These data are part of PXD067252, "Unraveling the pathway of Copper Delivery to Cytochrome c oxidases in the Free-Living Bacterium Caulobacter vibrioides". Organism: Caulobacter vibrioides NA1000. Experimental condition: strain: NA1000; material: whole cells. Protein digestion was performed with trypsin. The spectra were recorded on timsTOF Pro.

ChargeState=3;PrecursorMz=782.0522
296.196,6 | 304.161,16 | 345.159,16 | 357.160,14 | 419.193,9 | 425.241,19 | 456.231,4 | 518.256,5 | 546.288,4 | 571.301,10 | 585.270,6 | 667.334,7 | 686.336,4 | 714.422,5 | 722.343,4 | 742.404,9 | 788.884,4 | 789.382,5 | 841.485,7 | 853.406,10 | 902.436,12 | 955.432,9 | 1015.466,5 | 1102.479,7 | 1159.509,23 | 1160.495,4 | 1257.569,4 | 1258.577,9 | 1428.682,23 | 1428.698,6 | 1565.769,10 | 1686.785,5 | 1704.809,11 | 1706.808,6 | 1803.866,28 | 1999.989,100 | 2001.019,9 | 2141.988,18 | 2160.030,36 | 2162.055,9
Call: ALC[Carbamidomethyl]PVVEFGLVGSTMHQVDER (99%)
PTMs: carbamidomethylation on C3; Elemental formula: C101H162N28O32S2; Bond coverage: 13 of 20; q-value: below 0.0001; Species: Caulobacter vibrioides; Precursor neutral mass: 2343.135 Da; Stretches of unproven order: A1-L2, P4-V5, E7-F8, T14-Q17, E20-R21
Fragment ions:
y2: 304.161
y3: 419.193
y4: 518.256
y8: 1015.466
y9: 1102.479
y10: 1159.509
y11: 1258.577
y12++: 686.336
y13: 1428.682
y15: 1704.809
y16: 1803.866
y16++: 902.436
y18: 1999.989
y18+++: 667.334
y19: 2160.030
b3: 345.159
y15-H2O: 1686.785
y19-H2O: 2141.988
int(PVV): 296.196
int(C[Carbamidomethyl]PV): 357.160
int(PVVE): 425.241